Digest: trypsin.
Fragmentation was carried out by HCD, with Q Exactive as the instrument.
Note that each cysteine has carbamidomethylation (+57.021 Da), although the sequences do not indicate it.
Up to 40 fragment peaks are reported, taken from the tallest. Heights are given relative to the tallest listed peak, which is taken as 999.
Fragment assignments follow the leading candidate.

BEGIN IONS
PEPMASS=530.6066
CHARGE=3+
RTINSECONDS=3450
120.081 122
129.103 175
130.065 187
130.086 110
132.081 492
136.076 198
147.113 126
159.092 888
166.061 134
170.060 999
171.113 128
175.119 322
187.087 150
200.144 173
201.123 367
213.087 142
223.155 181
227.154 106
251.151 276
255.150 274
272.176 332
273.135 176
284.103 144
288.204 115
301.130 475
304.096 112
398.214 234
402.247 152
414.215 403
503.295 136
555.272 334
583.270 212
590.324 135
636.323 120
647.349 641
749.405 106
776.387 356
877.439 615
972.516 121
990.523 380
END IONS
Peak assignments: 175.119 (y1 +R); 288.204 (y2 +L); 402.247 (y3 +N); 503.295 (y4 +T); 590.324 (y5 +S); 647.349 (y6 +G); 776.387 (y7 +E); 877.439 (y8 +T); 990.523 (y9 +L); 972.516 (y9-H2O); 272.176 (a2); 223.155 (internal HL-CO); 251.151 (internal HL); 273.135 (internal YH-CO); 301.130 (internal YH); 414.215 (internal IYH); 136.076 (immonium Y); 159.092 (immonium W)
Shortlist:
1. WIYHLTEGSTNLR 99%
Precursor error: -1.1 ppm
Matched intensity: 54%
Backbone bonds with an ion: 9 of 12
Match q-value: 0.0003